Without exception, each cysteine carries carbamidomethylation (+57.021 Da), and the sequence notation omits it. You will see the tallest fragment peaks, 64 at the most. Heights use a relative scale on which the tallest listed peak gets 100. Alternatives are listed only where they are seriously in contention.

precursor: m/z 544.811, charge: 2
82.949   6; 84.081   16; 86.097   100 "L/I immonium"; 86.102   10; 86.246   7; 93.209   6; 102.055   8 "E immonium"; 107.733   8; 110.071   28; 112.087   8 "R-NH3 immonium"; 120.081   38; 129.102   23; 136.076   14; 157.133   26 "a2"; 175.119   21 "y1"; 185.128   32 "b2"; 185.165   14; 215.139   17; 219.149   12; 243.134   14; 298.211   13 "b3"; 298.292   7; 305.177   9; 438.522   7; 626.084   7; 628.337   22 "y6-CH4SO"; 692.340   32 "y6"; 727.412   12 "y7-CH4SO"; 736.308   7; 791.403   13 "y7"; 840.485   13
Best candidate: AILVGEALM(ox)R (prob. 90%)
Mods: oxidation on M9
Molecular formula: C47H85N13O14S
Share of listed intensity explained: 52%
Source protein: Multifunctional tryptophan biosynthesis protein (ASPBRDRAFT_149325, A0A1L9UPJ7)
Protein's organism: Aspergillus brasiliensis
Precursor neutral mass: 1087.607 Da
Order not fixed by the main ion series: A1-I2, G5-M9

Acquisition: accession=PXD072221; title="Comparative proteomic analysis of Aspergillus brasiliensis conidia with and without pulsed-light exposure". The sample was sourced from Aspergillus brasiliensis CBS 101740. Recorded for this sample: strain: CBS 101740; material: conidia; treatment: pulsed light; dose: 1.24 J/cm2. Cleavage enzyme: trypsin. Spectrometer: Q Exactive HF.